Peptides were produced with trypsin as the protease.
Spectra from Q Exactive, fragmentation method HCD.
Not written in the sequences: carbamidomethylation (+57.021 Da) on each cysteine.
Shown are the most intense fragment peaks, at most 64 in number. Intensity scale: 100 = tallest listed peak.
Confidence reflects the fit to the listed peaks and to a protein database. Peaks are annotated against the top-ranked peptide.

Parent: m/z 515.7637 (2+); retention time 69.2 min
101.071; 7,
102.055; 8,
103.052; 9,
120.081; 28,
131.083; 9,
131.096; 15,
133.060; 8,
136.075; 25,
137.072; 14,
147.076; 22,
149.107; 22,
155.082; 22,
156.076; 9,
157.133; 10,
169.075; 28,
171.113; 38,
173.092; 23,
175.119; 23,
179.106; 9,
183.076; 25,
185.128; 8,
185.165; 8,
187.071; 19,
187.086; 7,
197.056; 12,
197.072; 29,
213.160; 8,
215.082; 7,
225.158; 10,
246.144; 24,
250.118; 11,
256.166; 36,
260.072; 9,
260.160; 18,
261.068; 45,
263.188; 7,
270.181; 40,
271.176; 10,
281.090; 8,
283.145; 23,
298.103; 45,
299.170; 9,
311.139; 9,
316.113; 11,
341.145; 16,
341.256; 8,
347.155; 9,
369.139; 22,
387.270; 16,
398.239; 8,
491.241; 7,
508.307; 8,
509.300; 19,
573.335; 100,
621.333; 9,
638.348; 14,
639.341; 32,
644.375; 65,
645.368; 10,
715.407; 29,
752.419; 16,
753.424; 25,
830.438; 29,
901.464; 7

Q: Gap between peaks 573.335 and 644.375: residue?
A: The peaks are 71.040 apart, matching alanine (A) with residue mass 71.037.

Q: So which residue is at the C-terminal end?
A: Arginine [R].

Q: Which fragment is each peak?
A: y1 (175.119); y3 (387.270); y5 (573.335); y6 (644.375); y7 (715.407); y8 (830.438); y9 (901.464); b3 (316.113); y2-NH3 (271.176); b2-H2O (183.076); b3-H2O (298.103); b4-H2O (369.139); a1 (102.055); a2 (173.092)

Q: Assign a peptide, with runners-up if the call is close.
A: EADAAGEVLR - firm

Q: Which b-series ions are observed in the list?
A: b3.

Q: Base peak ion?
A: m/z 573.335, ion y5, the last 5 residues (GEVLR), charge 1+.

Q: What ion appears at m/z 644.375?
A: m/z 644.375 corresponds to y6, i.e. the last 6 residues (AGEVLR), charge 1+.

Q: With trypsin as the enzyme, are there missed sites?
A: No missed cleavages.